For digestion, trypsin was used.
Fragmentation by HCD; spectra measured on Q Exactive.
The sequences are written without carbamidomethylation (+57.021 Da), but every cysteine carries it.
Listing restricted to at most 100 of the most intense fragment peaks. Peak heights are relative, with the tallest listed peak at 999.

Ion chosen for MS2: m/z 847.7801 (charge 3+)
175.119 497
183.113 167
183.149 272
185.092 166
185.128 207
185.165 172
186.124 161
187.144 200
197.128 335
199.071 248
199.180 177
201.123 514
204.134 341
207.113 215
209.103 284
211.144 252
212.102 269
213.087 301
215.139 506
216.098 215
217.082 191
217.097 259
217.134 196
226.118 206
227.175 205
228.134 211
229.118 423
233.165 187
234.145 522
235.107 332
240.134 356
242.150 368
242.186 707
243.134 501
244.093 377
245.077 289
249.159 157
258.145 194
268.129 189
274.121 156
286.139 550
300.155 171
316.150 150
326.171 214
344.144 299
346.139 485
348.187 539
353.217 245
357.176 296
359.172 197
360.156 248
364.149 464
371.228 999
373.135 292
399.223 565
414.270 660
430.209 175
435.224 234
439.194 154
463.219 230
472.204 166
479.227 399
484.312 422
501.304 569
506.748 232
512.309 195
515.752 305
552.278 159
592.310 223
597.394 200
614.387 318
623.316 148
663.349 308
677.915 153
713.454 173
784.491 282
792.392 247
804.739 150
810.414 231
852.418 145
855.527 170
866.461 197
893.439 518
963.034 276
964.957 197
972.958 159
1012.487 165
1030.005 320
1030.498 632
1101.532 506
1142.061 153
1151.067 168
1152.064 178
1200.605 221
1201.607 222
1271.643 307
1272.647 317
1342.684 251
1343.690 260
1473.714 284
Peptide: IKELLQDEVMAAVAHTEALMNSK
Probability: 0.90
Also possible: none
Modified residues: none | Molecular formula: C109H185N29O36S2 | Mass error: +8.1 ppm | Bond coverage: 17 of 22 | Precursor neutral mass: 2540.318 Da | Residues the ladder does not order: I1-K2, Q6-V9, S22-K23
What each peak is:
ion	m/z
y2	234.145
int AAV	242.150
b2	242.186
int MAA	274.121
int DEV	344.144
y3	348.187
b3-H2O	353.217
int LQD	357.176
int LMN	359.172
int EVM	360.156
b3	371.228
int QDE	373.135
int ALMN	430.209
int AHTE	439.194
int QDEV	472.204
y4	479.227
b4	484.312
y9-H2O(2+)	506.748
y9(2+)	515.752
y5	592.310
b5	597.394
y6	663.349
y7	792.392
b16-H2O(2+)	866.461
y8	893.439
y18(2+)	972.958
y9-H2O	1012.487
y9	1030.498
y10	1101.532
y21-NH3(2+)	1142.061
y11	1200.605
y11 isotope	1201.607
y12	1271.643
y12 isotope	1272.647
y13	1342.684
y13 isotope	1343.690
y14	1473.714